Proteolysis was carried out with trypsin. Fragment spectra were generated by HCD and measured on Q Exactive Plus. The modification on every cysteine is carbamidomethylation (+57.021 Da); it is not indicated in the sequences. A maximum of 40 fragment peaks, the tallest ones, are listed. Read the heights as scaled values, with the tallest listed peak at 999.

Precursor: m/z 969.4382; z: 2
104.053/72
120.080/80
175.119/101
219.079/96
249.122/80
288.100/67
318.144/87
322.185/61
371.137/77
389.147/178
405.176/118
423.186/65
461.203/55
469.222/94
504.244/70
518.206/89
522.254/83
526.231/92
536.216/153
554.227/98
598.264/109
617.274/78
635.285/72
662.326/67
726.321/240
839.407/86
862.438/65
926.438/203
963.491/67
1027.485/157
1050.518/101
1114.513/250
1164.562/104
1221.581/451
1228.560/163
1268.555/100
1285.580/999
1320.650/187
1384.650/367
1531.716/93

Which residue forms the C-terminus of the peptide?
Residue: arginine (R).

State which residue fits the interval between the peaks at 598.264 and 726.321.
The distance between the peaks is 128.057, which fits the residue mass of glutamine (Q), 128.059.

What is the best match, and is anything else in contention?
MSSTFVGNSTSIQEM(+15.99)FR
Estimated confidence: 99%

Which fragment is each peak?
M immonium 104.053, F immonium 120.080, y1+ 175.119, b2+ 219.079, TF internal 249.122, b3-H2O+ 288.100, y2+ 322.185, b4-H2O+ 389.147, SSTF internal 423.186, y3+ 469.222, a5+ 526.231, b5-H2O+ 536.216, b5+ 554.227, y4+ 598.264, b6-H2O+ 635.285, y5-CH4SO+ 662.326, y5+ 726.321, y6+ 839.407, y7-CH4SO+ 862.438, y7+ 926.438, y8-CH4SO+ 963.491, y8+ 1027.485, y9-CH4SO+ 1050.518, y9+ 1114.513, y10-CH4SO+ 1164.562, y11-CH4SO+ 1221.581, y10+ 1228.560, y11-NH3+ 1268.555, y11+ 1285.580, y12-CH4SO+ 1320.650, y12+ 1384.650, y13+ 1531.716

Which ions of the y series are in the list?
y1, y2, y3, y4, y5, y6, y7, y8, y9, y10, y11, y12 and y13.

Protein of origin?
Tubulin beta chain (AXG93_4009s1200, A0A176W2B6), residues 363 to 379.

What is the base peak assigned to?
For m/z 1285.580, the assignment is y11+: the last 11 residues (GNSTSIQEMFR), charge 1+.